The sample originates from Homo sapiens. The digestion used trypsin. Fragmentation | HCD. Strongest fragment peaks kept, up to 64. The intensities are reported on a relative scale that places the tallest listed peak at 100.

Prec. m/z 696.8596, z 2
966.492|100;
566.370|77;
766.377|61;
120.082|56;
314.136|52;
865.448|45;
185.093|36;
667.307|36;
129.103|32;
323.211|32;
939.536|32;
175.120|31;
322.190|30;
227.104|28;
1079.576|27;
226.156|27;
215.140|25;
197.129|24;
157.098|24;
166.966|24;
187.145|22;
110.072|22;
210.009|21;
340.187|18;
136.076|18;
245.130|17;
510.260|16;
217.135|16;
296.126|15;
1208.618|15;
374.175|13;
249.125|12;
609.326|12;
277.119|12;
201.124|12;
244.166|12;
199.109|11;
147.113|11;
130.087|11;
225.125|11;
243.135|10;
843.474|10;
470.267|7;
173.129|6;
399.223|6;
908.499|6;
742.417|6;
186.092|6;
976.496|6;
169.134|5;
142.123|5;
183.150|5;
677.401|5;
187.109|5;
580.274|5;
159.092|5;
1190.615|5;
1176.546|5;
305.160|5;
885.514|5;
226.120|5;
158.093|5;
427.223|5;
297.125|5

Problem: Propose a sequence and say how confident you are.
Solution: SPELTVVSEEFR
Probability correct: 99%
Not ruled out: none

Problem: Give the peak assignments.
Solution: immonium F at 120.082 | a2 at 157.098 | y1-NH3 at 158.093 | internal TV-CO at 173.129 | y1 at 175.120 | b2 at 185.093 | internal VS at 187.109 | internal LT-CO at 187.145 | internal LT-H2O at 197.129 | internal PE-CO at 199.109 | internal TV at 201.124 | internal LT at 215.140 | internal EL-H2O at 225.125 | internal PE at 227.104 | internal EL at 243.135 | internal EF-CO at 249.125 | internal EF at 277.119 | b3-H2O at 296.126 | y2-NH3 at 305.160 | b3 at 314.136 | y2 at 322.190 | internal PEL at 340.187 | a4 at 399.223 | b4 at 427.223 | b5-H2O at 510.260 | y4 at 580.274 | b6-H2O at 609.326 | y5 at 667.307 | y6 at 766.377 | y7 at 865.448 | y8 at 966.492 | y9 at 1079.576 | y10-H2O at 1190.615 | y10 at 1208.618

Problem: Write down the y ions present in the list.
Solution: y1, y2, y4, y5, y6, y7, y8, y9 and y10.

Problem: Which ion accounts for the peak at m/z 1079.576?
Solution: The peak at m/z 1079.576 is assigned to y9, which represents the last 9 residues (LTVVSEEFR), charge 1+.

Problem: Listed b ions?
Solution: b2, b3 and b4.